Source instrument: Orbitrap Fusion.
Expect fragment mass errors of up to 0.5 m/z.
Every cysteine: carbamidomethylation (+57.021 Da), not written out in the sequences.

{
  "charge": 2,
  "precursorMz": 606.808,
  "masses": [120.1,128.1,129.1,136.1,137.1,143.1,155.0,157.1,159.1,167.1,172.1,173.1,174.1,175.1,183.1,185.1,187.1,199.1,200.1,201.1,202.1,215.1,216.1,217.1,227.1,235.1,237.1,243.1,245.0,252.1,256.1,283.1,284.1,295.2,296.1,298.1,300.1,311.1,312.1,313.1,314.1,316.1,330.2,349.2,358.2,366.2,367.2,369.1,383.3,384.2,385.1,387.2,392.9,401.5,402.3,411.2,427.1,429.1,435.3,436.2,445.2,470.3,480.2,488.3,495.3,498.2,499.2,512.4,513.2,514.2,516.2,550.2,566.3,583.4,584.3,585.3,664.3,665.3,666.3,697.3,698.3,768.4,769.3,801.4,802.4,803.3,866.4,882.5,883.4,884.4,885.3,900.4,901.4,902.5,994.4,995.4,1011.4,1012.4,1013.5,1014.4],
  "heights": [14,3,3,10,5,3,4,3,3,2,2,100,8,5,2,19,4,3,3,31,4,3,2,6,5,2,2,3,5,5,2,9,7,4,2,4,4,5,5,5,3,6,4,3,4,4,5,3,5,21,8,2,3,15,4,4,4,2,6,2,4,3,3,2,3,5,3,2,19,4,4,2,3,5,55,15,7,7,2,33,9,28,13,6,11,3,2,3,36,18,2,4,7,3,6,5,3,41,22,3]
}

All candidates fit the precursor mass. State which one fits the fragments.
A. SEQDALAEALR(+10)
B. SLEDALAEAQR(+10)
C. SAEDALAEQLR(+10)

Answer: B

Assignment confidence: almost certain
Ion assignments: {"y1-18": 167.1, "a2": 173.1, "b2-18": 183.1, "y1": 185.1, "b2": 201.1, "y2-18": 295.2, "b3-18": 312.1, "y2": 313.1, "b3": 330.2, "y3-18": 366.2, "y3-17": 367.2, "y3": 384.2, "b4-18": 427.1, "b4": 445.2, "y4-18": 495.3, "b5-18": 498.2, "y4": 513.2, "y4 isotope": 514.2, "b5": 516.2, "y5-18": 566.3, "y5": 584.3, "y5 isotope": 585.3, "y6": 697.3, "y6 isotope": 698.3, "y7": 768.4, "y7 isotope": 769.3, "y8-17": 866.4, "b9-18": 882.5, "y8": 883.4, "y8 isotope": 884.4, "b9": 900.4, "y9-18": 994.4, "b10-17": 1011.4, "y9": 1012.4, "y9 isotope": 1013.5}